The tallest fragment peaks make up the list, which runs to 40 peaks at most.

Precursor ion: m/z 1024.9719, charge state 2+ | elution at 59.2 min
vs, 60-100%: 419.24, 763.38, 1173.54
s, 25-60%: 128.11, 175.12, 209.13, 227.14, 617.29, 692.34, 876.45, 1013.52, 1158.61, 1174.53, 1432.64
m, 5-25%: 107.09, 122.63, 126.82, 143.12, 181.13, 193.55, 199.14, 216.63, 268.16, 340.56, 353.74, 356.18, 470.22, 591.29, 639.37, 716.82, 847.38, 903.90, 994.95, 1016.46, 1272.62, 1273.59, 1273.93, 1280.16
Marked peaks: 175.12 y1+ +R | 419.24 y3+ +ML | 591.29 y5+ +GD | 692.34 y6+ +T | 763.38 y7+ +A | 876.45 y8+ +L | 1013.52 y9+ +H | 1173.54 y10+ +C(cam) | 1272.62 y11+ +V | 1432.64 y12+ +C(cam) | 716.82 y12++ | 847.38 y14++ +NF | 227.14 b2+ +(ac)-LA | 356.18 b3+ +E | 470.22 b4+ +N | 617.29 b5+ +F | 209.13 b2-H2O+ | 128.11 a1+ | 199.14 a2+ | 1016.46 parent-NH3++
Possible peptides: {"(ac)-LAENFC(cam)VC(cam)HLATGDMLR": 0.85}
PTMs: acetylation on the N-terminus, carbamidomethylation on C6 and carbamidomethylation on C8
Molecular formula: C86H137N25O27S3
Monoisotopic mass: 2047.9278 Da
Intensity explained: 74%
Bonds covered: 13 of 16
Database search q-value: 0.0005
Protein: Adenylate kinase 2, mitochondrial (AK2, P54819)
Protein positions: 35-51
Measured neutral mass: 2047.929 Da

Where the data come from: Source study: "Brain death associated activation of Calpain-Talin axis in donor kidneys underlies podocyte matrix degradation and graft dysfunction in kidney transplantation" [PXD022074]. The sample was obtained from Homo sapiens. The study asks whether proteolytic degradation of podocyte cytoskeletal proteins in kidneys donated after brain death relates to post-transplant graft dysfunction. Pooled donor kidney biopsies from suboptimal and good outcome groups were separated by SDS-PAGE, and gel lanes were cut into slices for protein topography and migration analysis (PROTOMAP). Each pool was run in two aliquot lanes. The sample: run type: fraction series; material: kidney cortex biopsy, pooled; fraction: gel slice 18. Proteins were proteolysed with trypsin. For these measurements the instrument was Q Exactive HF.